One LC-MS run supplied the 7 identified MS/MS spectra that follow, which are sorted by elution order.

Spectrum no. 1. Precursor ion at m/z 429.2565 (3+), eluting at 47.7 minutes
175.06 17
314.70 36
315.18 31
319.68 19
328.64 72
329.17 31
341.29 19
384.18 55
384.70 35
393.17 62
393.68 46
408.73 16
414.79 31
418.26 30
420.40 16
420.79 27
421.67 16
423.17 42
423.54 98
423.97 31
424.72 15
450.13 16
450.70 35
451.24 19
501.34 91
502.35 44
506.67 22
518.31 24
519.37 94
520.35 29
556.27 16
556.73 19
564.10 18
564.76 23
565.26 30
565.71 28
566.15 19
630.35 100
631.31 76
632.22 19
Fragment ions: 175.06 (y1 +R), 501.34 (y4 +NIV), 630.35 (y5 +E), 384.18 (y6 2+ +H), 418.26 (b1 +(+304.21)-L), 519.37 (b2 +T), 393.17 (b4 2+ +HE), 450.70 (b5 2+ +N), 506.67 (b6 2+ +I), 556.73 (b7 2+ +V), 423.54 (precursor-H2O 3+), 520.35 (b2 M+1)
Best candidate: (+304.21)-LTHENIVR [secure]
Backbone bonds with an ion: 7 of 7
Order taken from the database: none

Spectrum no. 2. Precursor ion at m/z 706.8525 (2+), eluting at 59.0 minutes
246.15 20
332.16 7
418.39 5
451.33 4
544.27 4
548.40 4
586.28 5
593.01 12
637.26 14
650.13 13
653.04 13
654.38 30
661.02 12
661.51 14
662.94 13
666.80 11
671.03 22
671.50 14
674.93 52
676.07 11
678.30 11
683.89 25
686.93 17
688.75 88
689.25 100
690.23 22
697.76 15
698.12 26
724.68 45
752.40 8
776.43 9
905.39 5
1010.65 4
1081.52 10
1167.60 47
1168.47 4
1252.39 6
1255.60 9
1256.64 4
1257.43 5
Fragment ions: 246.15 (y2 +AR), 637.26 (y5 +EFD), 752.40 (y6 +D), 418.39 (b1 +(+304.21)-L), 661.51 (b3 +QD), 776.43 (b4 +D), 905.39 (b5 +E), 1167.60 (b7 +FD), 698.12 (precursor-H2O 2+), 1168.47 (b7 M+1)
Best candidate: (+304.21)-LQDDEFDAR [secure]
Backbone bonds with an ion: 5 of 8
Order taken from the database: Q2-D3, F6-D7, A8-R9

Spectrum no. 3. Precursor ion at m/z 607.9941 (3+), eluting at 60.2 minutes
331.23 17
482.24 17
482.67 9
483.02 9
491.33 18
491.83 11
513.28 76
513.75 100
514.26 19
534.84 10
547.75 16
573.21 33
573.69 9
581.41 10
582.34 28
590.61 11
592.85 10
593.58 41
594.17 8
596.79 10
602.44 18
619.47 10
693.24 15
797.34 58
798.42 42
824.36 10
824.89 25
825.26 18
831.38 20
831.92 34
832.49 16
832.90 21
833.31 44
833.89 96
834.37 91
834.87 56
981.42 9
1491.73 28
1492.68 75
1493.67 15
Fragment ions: 331.23 (y2 +RR), 513.75 (y8 2+), 581.41 (b2 +(+304.21)-LY), 797.34 (b4 +TD), 1491.73 (b10), 824.89 (b11 2+ +R), 693.24 (y5-NH3), 981.42 (b6-H2O), 491.33 (b6-H2O 2+), 547.75 (b7-H2O 2+)
Best candidate: (+304.21)-LYTDTTLTYDRR [probable]
Backbone bonds with an ion: 4 of 11
Order taken from the database: L1-Y2, T3-D4, T5-D10

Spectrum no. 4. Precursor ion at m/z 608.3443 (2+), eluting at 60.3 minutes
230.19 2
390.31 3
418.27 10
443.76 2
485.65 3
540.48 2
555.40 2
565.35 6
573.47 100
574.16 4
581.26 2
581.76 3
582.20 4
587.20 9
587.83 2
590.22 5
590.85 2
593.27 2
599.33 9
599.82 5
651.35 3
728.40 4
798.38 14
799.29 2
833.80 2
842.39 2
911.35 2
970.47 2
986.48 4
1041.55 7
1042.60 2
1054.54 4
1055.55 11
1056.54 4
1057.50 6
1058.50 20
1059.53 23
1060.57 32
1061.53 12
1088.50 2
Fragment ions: 651.35 (y5), 798.38 (y6 +F), 418.27 (b1 +(+304.21)-I), 565.35 (b2 +F), 728.40 (b3 +Y), 842.39 (b4 +N), 970.47 (b5 +Q), 1041.55 (b6 +A), 390.31 (a1), 599.33 (precursor-H2O 2+), 799.29 (y6 M+1), 1042.60 (b6 M+1)
Best candidate: (+304.21)-IFYNQAR [probable]
Backbone bonds with an ion: 6 of 6
Order taken from the database: none

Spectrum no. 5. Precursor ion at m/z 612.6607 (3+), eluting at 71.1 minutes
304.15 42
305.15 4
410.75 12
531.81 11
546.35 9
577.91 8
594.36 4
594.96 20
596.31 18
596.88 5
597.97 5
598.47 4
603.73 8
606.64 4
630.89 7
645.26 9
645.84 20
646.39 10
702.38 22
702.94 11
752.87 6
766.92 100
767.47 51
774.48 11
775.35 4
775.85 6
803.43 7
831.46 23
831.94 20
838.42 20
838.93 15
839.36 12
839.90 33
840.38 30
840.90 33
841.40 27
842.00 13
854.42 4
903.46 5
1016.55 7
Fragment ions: 304.15 (y2 +ER), 546.35 (y4 +LE), 645.26 (y5 +V), 774.48 (y6 +E), 903.46 (y7 +E), 1016.55 (y8 +L), 410.75 (b4 2+), 531.81 (b6 2+ +LE), 596.31 (b7 2+ +E), 645.84 (b8 2+ +V), 702.38 (b9 2+ +L), 766.92 (b10 2+ +E), 831.46 (b11 2+ +E), 803.43 (b4-NH3), 775.35 (y6 M+1)
Best candidate: (+304.21)-TREELEEVLEER [secure]
Backbone bonds with an ion: 8 of 11
Order taken from the database: T1-E4

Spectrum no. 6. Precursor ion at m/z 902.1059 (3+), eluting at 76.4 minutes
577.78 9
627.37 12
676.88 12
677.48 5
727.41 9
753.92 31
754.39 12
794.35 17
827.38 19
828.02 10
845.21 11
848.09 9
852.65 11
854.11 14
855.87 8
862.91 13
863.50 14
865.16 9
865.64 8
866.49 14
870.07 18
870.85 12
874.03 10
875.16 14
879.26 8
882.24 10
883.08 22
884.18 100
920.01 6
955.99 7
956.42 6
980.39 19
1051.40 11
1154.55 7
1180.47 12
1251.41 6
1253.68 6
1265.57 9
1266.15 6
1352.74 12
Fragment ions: 794.35 (y6), 980.39 (y8 +DA), 1051.40 (y9 +A), 1180.47 (y10 +E), 1251.41 (y11 +A), 676.88 (y12 2+ +T), 882.24 (y16 2+), 1154.55 (b8), 1253.68 (b9 +V), 627.37 (b9 2+), 1352.74 (b10 +V), 727.41 (b11 2+ +T), 862.91 (b14 2+ +AEA), 955.99 (b16 2+ +DA), 1265.57 (b21 2+), 753.92 (b12-H2O 2+), 854.11 (b14-H2O 2+), 827.38 (b5 or b13 2+)
Best candidate: (+304.21)-QAPEPDLVVVTAEADADDC(+57.02)QTR [secure]
Backbone bonds with an ion: 10 of 21
Order taken from the database: Q1-D6, L7-V8, D15-A16, D17-T21

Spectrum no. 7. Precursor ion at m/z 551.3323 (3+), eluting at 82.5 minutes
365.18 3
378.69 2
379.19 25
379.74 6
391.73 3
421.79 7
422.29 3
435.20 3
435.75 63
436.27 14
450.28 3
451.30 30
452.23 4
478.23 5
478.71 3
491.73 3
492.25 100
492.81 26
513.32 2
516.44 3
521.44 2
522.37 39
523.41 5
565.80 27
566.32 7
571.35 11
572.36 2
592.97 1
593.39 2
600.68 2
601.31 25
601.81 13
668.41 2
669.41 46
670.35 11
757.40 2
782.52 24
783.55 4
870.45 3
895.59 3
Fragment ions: 451.30 (y1 +K(+304.21)), 522.37 (y2 +A), 669.41 (y3 +F), 782.52 (y4 +L), 391.73 (y4 2+), 895.59 (y5 +L), 571.35 (b2 +(+304.21)-EH), 757.40 (b3 +W), 379.19 (b3 2+), 870.45 (b4 +L), 435.75 (b4 2+), 492.25 (b5 2+ +L), 565.80 (b6 2+ +F), 601.31 (b7 2+ +A), 452.23 (y1 M+1), 523.41 (y2 M+1), 572.36 (b2 M+1), 670.35 (y3 M+1), 783.55 (y4 M+1)
Best candidate: (+304.21)-EHWLLFAK(+304.21) [secure]
Backbone bonds with an ion: 6 of 7
Order taken from the database: E1-H2

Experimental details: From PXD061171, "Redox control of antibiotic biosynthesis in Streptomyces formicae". The sample is from Streptomyces formicae. The study examines how the formicamycin biosynthetic gene cluster in Streptomyces formicae is regulated by its pathway-specific regulators, including the redox-sensitive MarR-family repressor ForJ. Whole-cell proteomics compared wild type with a forJ deletion mutant grown on solid medium, using TMT16plex multiplexing with high-pH reversed-phase fractionation. Sample conditions: material: whole-cell biomass; medium: SFM agar; time: 5 days growth. Digestion: trypsin. These are CID spectra acquired on Orbitrap Eclipse. Fragment m/z values are accurate only to about 0.5.